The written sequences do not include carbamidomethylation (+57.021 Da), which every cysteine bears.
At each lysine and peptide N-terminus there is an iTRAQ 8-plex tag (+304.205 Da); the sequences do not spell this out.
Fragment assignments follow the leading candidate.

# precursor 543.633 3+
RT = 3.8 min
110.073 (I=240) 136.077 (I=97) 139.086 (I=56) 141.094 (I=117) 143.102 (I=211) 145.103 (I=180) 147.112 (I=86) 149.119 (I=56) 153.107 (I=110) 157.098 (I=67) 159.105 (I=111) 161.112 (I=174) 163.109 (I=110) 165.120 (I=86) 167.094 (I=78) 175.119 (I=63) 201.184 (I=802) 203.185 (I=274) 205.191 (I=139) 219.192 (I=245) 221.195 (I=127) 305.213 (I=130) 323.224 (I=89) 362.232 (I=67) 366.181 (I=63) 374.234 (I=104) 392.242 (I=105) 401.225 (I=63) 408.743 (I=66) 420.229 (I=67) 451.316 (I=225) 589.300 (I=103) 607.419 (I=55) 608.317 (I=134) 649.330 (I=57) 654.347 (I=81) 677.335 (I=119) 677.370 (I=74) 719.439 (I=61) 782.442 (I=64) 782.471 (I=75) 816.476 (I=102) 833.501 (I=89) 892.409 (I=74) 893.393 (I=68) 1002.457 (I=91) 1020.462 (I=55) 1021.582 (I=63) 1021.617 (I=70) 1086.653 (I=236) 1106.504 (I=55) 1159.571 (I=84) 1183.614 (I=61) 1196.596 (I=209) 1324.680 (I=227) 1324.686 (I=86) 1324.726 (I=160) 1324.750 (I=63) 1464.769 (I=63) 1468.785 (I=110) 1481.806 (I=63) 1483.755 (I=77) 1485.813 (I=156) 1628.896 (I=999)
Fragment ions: 451.316 [y1+]; 607.419 [y2+]; 833.501 [y4+]; 1021.582 [y6+]; 392.242 [b1+]; 608.317 [b3+]; 719.439 [y3-NH3+]; 816.476 [y4-NH3+]; 408.743 [y4-NH3++]; 677.335 [b4-H2O+]; 1628.896 [parent+]; 305.213 [whole tag]
Leading candidate: SSESTPERK (80%)
Precursor neutral mass: 1627.877 Da

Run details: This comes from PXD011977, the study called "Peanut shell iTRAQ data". Sample from Arachis hypogaea. Conditions of this sample: run type: fraction series; material: shell; extract: high-pH reversed-phase peptide fraction; itraq channels: mixed treatment conditions. The peptides come from proteins digested with trypsin. Data acquired on TripleTOF 5600.